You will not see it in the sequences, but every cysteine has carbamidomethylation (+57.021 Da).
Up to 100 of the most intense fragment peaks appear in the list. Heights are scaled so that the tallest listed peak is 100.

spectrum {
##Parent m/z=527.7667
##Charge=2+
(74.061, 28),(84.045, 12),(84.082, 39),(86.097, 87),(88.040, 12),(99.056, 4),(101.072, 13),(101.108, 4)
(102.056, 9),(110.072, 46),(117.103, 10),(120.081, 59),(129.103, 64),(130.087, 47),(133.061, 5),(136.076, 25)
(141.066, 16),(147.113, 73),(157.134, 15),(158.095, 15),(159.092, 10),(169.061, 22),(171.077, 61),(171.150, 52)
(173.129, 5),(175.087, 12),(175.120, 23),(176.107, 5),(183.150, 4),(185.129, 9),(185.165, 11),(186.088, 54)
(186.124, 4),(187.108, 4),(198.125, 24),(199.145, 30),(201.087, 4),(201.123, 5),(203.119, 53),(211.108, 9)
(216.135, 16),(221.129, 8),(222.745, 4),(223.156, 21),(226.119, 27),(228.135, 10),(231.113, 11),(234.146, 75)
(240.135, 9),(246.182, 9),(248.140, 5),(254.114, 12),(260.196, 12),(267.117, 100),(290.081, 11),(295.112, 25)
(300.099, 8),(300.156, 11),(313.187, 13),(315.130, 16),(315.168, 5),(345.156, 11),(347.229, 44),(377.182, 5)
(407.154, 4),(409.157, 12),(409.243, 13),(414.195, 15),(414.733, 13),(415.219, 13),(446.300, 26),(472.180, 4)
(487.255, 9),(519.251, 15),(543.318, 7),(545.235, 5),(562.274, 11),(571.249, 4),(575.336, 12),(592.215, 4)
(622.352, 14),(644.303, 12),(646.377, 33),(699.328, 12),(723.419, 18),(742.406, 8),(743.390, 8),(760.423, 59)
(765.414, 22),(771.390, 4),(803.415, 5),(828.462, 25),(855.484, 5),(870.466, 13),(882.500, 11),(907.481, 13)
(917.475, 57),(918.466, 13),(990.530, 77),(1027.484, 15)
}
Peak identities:
mz,ion
84.05,imm E-18
84.08,imm K-17
86.10,imm L/I
101.11,imm K
102.06,imm E
120.08,imm F
129.10,y(1)-18
130.09,y(1)-17
147.11,y(1)
216.14,y(2)-18
231.11,b(2)-64
234.15,y(2)
267.12,a(2)
295.11,b(2)
300.16,internal AEV
315.13,internal NAE
345.16,b(3)-64
347.23,y(3)
409.16,b(3)
446.30,y(4)
519.25,precursor-17^2
545.24,b(5)-64
575.34,y(5)
592.22,b(5)-17
644.30,b(6)-64
646.38,y(6)
742.41,y(7)-18
743.39,y(7)-17
760.42,y(7)
907.48,y(8)
Leading candidate: M[Oxidation]FNAEVLSK [99%]
Modified residues: oxidation on M1
Elemental formula: C46H75N11O15S
Calculated monoisotopic mass: 1053.5165 Da
Matched intensity: 45%
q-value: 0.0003
From protein: Serine/threonine-protein phosphatase 2A activator (SMACR_03446, A0A8S8ZVF7)
Location: 459-467
Stretches of unproven order: none

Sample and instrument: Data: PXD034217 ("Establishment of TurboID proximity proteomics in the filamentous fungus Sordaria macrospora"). The sample analysed here came from Sordaria macrospora. Experimental condition: material: mycelium; medium: Sordaria Westergaard's medium with 50 nM biotin and 40 mg/L arginine; time: 4 days growth; treatment: biotin boost 10 µM, 30 min; extract: biotin affinity purification (Strep-Tactin). The protease used was trypsin. The instrument used was Q Exactive HF. Fragment peaks have been charge-reduced to 1+ wherever their charge could be determined.